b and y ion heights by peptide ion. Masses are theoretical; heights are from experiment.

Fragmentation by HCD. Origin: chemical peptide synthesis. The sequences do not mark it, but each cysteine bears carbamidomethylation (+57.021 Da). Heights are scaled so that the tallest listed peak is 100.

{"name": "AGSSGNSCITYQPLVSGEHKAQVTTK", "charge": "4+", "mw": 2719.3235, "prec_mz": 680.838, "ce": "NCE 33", "peak_list": [[129.066, 4, "b2"], [147.113, 5, "y1"], [216.098, 2, "b3"], [248.160, 9, "y2"], [303.130, 1, "b4"], [349.208, 12, "y3"], [360.151, 1, "b5"], [448.277, 4, "y4"], [456.767, 3, "y8++"], [474.194, 3, "b6"], [498.947, 13, "y14+++"], [549.799, 4, "y10++"], [561.226, 2, "b7"], [576.335, 2, "y5"], [593.315, 16, "y11++"], [642.849, 28, "y12++"], [647.372, 9, "y6"], [699.391, 14, "y13++"], [721.257, 5, "b8"], [747.917, 100, "y14++"], [775.467, 4, "y7"], [811.947, 3, "y15++"], [834.341, 5, "b9"], [893.478, 4, "y16++"], [912.526, 6, "y8"], [944.002, 5, "y17++"], [1041.569, 1, "y9"], [1098.590, 3, "y10"], [1185.622, 11, "y11"], [1226.511, 1, "b12"], [1284.691, 4, "y12"], [1494.828, 2, "y14"]]}

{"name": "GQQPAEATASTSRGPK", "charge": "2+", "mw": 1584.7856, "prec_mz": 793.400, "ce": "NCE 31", "peak_list": [[186.087, 15, "b2"], [314.146, 17, "b3"], [611.278, 5, "b6"], [636.831, 100, "y13++"], [700.860, 16, "y14++"], [732.400, 5, "y7"], [803.437, 6, "y8"], [904.485, 15, "y9"], [975.522, 19, "y10"], [1104.564, 6, "y11"], [1272.654, 74, "y13"]]}

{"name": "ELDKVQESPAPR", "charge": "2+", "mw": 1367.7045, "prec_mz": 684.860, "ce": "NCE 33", "peak_list": [[175.119, 5, "y1"], [243.134, 4, "b2"], [272.172, 9, "y2"], [358.161, 4, "b3"], [392.701, 1, "y7++"], [440.262, 22, "y4"], [486.256, 7, "b4"], [506.283, 25, "y9++"], [527.294, 40, "y5"], [563.796, 20, "y10++"], [585.324, 20, "b5"], [620.338, 6, "y11++"], [656.336, 34, "y6"], [713.383, 3, "b6"], [784.395, 100, "y7"], [842.425, 4, "b7"], [883.463, 66, "y8"], [929.457, 2, "b8"], [1011.558, 8, "y9"], [1097.547, 1, "b10"], [1126.585, 16, "y10"]]}

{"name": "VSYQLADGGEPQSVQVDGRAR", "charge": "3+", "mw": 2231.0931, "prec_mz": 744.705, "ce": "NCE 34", "peak_list": [[175.119, 7, "y1"], [187.108, 5, "b2"], [230.143, 3, "y4++"], [246.156, 3, "y2"], [350.171, 1, "b3"], [401.220, 1, "y7++"], [459.279, 27, "y4"], [478.230, 4, "b4"], [494.270, 2, "y9++"], [558.299, 1, "y10++"], [574.306, 3, "y5"], [591.314, 1, "b5"], [606.826, 51, "y11++"], [662.351, 2, "b6"], [671.347, 3, "y12++"], [699.858, 9, "y13++"], [728.369, 100, "y14++"], [777.378, 3, "b7"], [785.882, 42, "y15++"], [801.433, 2, "y7"], [821.401, 70, "y16++"], [877.943, 55, "y17++"], [941.972, 12, "y18++"], [1023.504, 7, "y19++"], [1067.020, 6, "y20++"], [1212.644, 2, "y11"]]}

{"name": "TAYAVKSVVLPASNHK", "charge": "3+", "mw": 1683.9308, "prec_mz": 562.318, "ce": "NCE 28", "peak_list": [[147.113, 3, "y1"], [173.092, 12, "b2"], [284.172, 2, "y2"], [327.172, 55, "y6++"], [336.155, 4, "b3"], [383.714, 8, "y7++"], [398.215, 1, "y3"], [407.193, 5, "b4"], [410.732, 2, "b8++"], [433.248, 1, "y8++"], [460.266, 2, "b9++"], [485.247, 6, "y4"], [506.261, 8, "b5"], [516.808, 1, "b10++"], [526.298, 1, "y10++"], [556.284, 12, "y5"], [590.346, 3, "y11++"], [634.356, 1, "b6"], [639.880, 3, "y12++"], [653.337, 100, "y6"], [675.399, 6, "y13++"], [721.388, 4, "b7"], [756.930, 22, "y14++"], [766.421, 10, "y7"], [769.920, 1, "b15++"], [792.449, 3, "y15++"], [820.456, 13, "b8"], [865.489, 4, "y8"], [919.525, 30, "b9"], [964.557, 1, "y9"], [1032.609, 7, "b10"], [1051.589, 3, "y10"], [1179.684, 1, "y11"]]}

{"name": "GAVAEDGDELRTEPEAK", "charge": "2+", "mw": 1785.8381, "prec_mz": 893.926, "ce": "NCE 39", "peak_list": [[129.066, 12, "b2"], [147.113, 28, "y1"], [218.150, 56, "y2"], [228.134, 100, "b3"], [299.171, 14, "b4"], [347.193, 6, "y3"], [444.245, 44, "y4"], [573.288, 2, "y5"], [622.810, 6, "y11++"], [674.336, 6, "y6"], [780.363, 2, "y14++"], [830.437, 11, "y7"], [943.521, 22, "y8"], [1072.563, 30, "y9"], [1113.517, 2, "b11"], [1187.590, 10, "y10"], [1244.612, 46, "y11"], [1343.607, 16, "b13"], [1359.639, 27, "y12"], [1488.681, 21, "y13"], [1559.718, 21, "y14"], [1569.703, 7, "b15"]]}

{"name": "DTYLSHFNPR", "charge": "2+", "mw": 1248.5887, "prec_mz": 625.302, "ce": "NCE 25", "peak_list": [[175.119, 3, "y1"], [217.082, 12, "b2"], [272.172, 21, "y2"], [335.675, 9, "y5++"], [379.191, 16, "y6++"], [380.145, 45, "b3"], [386.215, 19, "y3"], [435.733, 30, "y7++"], [493.229, 14, "b4"], [517.264, 62, "y8++"], [533.283, 37, "y4"], [567.788, 42, "y9++"], [580.261, 9, "b5"], [670.342, 51, "y5"], [717.320, 8, "b6"], [757.374, 100, "y6"], [864.389, 11, "b7"], [870.458, 33, "y7"], [978.432, 13, "b8"], [1033.521, 12, "y8"], [1075.484, 1, "b9"]]}

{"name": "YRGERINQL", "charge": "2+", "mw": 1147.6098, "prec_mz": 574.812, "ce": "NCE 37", "peak_list": [[132.102, 9, "y1"], [260.160, 7, "y2"], [320.172, 24, "b2"], [331.672, 34, "b5++"], [374.203, 6, "y3"], [377.193, 2, "b3"], [388.214, 4, "b6++"], [445.236, 30, "b7++"], [493.281, 9, "y8++"], [506.236, 23, "b4"], [509.265, 17, "b8++"], [643.389, 13, "y5"], [662.337, 3, "b5"], [772.431, 6, "y6"], [775.421, 11, "b6"], [829.453, 100, "y7"], [889.464, 5, "b7"]]}

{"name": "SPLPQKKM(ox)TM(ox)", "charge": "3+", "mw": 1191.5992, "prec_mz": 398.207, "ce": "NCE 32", "peak_list": [[166.053, 18, "y1"], [185.092, 16, "b2"], [267.101, 3, "y2"], [298.176, 4, "b3"], [399.696, 3, "y6++"], [448.222, 100, "y7++"], [463.760, 3, "b8++"], [504.764, 17, "y8++"], [542.231, 7, "y4"], [553.291, 4, "y9++"], [670.326, 11, "y5"], [798.385, 3, "y6"], [895.438, 16, "y7"]]}

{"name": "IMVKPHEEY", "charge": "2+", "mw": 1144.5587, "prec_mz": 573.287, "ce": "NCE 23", "peak_list": [[182.081, 15, "y1"], [245.132, 52, "b2"], [311.124, 8, "y2"], [344.200, 11, "b3"], [418.228, 8, "b7++"], [440.166, 5, "y3"], [451.224, 24, "y7++"], [482.750, 83, "b8++"], [516.745, 35, "y8++"], [577.225, 4, "y4"], [674.278, 36, "y5"], [706.407, 13, "b6"], [802.373, 30, "y6"], [835.449, 23, "b7"], [901.441, 100, "y7"], [964.492, 5, "b8"], [1032.482, 27, "y8"]]}

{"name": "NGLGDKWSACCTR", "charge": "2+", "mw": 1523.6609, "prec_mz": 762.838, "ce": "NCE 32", "peak_list": [[172.072, 26, "b2"], [175.119, 9, "y1"], [285.156, 21, "b3"], [457.204, 9, "b5"], [534.739, 10, "y8++"], [585.299, 4, "b6"], [596.228, 10, "y4"], [620.763, 12, "y10++"], [667.265, 17, "y5"], [677.306, 12, "y11++"], [705.816, 13, "y12++"], [754.297, 100, "y6"], [771.378, 8, "b7"], [940.376, 76, "y7"], [1068.471, 21, "y8"], [1183.498, 13, "y9"], [1240.520, 41, "y10"]]}

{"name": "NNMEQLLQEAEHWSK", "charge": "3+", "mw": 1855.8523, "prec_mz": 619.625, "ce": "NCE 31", "peak_list": [[147.113, 15, "y1"], [229.093, 100, "b2"], [234.145, 33, "y2"], [360.134, 25, "b3"], [379.185, 10, "y6++"], [420.224, 40, "y3"], [443.706, 9, "y7++"], [489.176, 7, "b4"], [507.736, 18, "y8++"], [557.283, 37, "y4"], [564.278, 48, "y9++"], [617.235, 9, "b5"], [620.820, 42, "y10++"], [684.849, 41, "y11++"], [686.326, 30, "y5"], [730.319, 16, "b6"], [749.370, 64, "y12++"], [757.363, 54, "y6"], [814.891, 48, "y13++"], [871.912, 11, "y14++"], [886.405, 85, "y7"], [1014.464, 67, "y8"], [1127.548, 50, "y9"], [1240.632, 24, "y10"]]}